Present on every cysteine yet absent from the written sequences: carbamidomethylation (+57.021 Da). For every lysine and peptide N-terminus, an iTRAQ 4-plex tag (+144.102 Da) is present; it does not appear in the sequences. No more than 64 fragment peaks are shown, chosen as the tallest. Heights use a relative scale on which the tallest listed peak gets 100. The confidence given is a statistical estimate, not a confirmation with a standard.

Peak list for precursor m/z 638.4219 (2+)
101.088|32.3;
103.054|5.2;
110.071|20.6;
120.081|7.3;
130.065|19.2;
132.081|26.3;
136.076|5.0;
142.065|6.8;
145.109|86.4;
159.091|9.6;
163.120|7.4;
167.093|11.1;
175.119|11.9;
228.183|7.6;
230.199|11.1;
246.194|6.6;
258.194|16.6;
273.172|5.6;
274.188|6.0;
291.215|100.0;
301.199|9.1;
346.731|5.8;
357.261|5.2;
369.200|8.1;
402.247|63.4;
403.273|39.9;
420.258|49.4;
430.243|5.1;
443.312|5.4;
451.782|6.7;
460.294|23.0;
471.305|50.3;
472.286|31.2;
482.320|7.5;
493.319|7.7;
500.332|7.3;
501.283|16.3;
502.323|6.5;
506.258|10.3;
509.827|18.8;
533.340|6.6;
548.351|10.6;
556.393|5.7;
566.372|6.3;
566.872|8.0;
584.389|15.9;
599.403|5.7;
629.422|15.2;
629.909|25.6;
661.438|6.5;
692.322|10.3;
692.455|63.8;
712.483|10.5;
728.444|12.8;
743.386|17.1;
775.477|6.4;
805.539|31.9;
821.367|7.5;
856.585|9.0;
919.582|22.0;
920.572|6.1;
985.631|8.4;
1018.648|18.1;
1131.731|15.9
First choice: IVNLKEK (99%)
Monoisotopic mass: 1274.8287 Da | Precursor error: +0.4 ppm | Share of listed intensity explained: 64% | Bonds covered: 6 of 6 | Observed mass: 1274.829 Da | Residues whose order the peaks leave open: none
Marked peaks:
291.215 y1
420.258 y2
692.455 y3
805.539 y4
403.273 y4++
919.582 y5
460.294 y5++
1018.648 y6
509.827 y6++
258.194 b1
357.261 b2
471.305 b3
584.389 b4
856.585 b5
985.631 b6
493.319 b6++
274.188 y1-NH3
402.247 y2-H2O
451.782 y5-NH3++
230.199 a1
443.312 a3
556.393 a4
629.422 parent-H2O++
629.909 parent-NH3++
500.332 internal-NLK
599.403 internal-VNLK
145.109 cleaved tag

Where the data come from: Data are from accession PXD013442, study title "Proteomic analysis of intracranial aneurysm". Organism(s): Homo sapiens. Sample details: material: brain vessel tissue; groups in itraq mix: control and three intracranial aneurysm subgroups (pooled). Enzyme: trypsin. MS/MS on LTQ Orbitrap, fragmentation by HCD.